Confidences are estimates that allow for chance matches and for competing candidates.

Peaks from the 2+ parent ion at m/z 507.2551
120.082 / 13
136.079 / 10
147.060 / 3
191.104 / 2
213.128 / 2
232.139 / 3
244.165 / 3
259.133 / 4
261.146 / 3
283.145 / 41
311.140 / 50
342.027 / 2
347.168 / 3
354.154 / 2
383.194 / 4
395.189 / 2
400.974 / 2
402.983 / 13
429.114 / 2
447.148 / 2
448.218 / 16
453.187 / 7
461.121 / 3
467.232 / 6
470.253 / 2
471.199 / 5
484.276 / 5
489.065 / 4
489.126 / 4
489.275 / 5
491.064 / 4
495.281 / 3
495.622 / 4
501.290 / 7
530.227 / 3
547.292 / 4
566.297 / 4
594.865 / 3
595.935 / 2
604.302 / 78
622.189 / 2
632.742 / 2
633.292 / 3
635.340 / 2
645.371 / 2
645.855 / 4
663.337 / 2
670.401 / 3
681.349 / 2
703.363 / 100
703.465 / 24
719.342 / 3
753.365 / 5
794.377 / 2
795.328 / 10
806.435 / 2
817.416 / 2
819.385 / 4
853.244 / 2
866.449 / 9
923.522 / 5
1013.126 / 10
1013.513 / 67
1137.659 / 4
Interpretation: FYVGVTDGR, 99%
Elemental formula: C46H68N12O14
Monoisotopic mass: 1012.4978 Da
Intensity explained: 65%
Backbone bonds with an ion: 7 of 8
Measured neutral mass: 1012.496 Da
Stretches of unproven order: G8-R9
Explained peaks:
m/z 120.08: imm F
m/z 232.14: y2
m/z 283.15: a2
m/z 311.14: b2
m/z 347.17: y3
m/z 448.22: y4
m/z 467.23: b4
m/z 547.29: y5
m/z 566.30: b5
m/z 604.30: y6
m/z 703.36: y7
m/z 866.45: y8
m/z 1013.51: parent

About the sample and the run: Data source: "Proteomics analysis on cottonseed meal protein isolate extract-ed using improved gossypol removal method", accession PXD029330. The biological source of the sample is Gossypium hirsutum. The protease here was trypsin. Analysis was carried out on TripleTOF 6600.